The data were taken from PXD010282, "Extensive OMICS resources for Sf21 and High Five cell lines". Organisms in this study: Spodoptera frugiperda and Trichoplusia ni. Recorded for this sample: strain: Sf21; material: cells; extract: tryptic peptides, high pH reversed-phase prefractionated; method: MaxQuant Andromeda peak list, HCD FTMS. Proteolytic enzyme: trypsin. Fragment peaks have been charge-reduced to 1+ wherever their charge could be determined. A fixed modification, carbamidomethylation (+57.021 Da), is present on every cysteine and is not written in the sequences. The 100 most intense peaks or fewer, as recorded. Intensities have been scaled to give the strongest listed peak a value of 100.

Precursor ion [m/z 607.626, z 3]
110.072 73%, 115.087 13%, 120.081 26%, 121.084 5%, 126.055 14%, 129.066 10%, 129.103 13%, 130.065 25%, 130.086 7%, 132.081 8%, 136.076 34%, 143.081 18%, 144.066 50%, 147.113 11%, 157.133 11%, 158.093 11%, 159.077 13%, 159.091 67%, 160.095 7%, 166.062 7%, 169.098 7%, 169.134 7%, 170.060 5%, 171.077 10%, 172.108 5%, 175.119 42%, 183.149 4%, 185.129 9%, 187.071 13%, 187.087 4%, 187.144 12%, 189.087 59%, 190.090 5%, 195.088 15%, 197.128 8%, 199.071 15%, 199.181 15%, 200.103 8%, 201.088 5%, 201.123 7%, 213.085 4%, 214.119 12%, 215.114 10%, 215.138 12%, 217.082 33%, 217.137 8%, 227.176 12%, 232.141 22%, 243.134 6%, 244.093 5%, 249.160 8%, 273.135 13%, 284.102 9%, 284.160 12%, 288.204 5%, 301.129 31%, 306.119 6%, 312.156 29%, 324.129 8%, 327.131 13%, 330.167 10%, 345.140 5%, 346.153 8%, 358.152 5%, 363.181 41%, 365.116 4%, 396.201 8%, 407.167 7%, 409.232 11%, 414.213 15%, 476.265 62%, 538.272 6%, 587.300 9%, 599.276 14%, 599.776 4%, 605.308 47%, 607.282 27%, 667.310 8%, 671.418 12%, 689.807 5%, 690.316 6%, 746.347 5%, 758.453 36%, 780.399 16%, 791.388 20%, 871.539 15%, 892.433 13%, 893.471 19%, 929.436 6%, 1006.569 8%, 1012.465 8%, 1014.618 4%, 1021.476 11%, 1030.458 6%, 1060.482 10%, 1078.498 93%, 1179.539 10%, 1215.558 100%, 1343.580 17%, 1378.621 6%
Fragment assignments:
ion	m/z
y1+ +R	175.119
y2+ +G	232.141
y3+ +M	363.181
y4+ +L	476.265
y5+ +E	605.308
y6+ +W	791.388
y6++	396.201
y7+ +T	892.433
y8+ +E	1021.476
y9+ +G	1078.498
y10+ +H	1215.558
y11+ +Y	1378.621
b2+ +DT	217.082
b3+ +I	330.167
b8+	929.436
y1-NH3+	158.093
y2-NH3+	215.114
y3-NH3+	346.153
y5-H2O+	587.300
y9-H2O+	1060.482
y10-H2O++	599.276
b2-H2O+	199.071
b3-H2O+	312.156
b9-H2O+	1012.465
a2+	189.087
internal GE-CO	159.077
internal GE	187.071
internal TI-CO	187.144
internal HG	195.088
internal TI-H2O	197.128
internal IL-CO	199.181
internal TI	215.138
internal IL	227.176
internal EL	243.134
internal YH-CO	273.135
internal YH	301.129
internal HGE-H2O	306.119
internal HGE	324.129
internal YHG	358.152
internal LYH	414.213
H immonium	110.072
Y immonium	136.076
W immonium	159.091
W immonium iso1	160.095
a2+ iso1	190.090
y10-H2O++ iso1	599.776
Leading candidate: DTILYHGETWELMGR
Estimated confidence: 99%
Also possible: nothing close
Theoretical neutral mass: 1819.8563 Da; Explained intensity: 64%; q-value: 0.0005; Order not shown by the fragments: D1-T2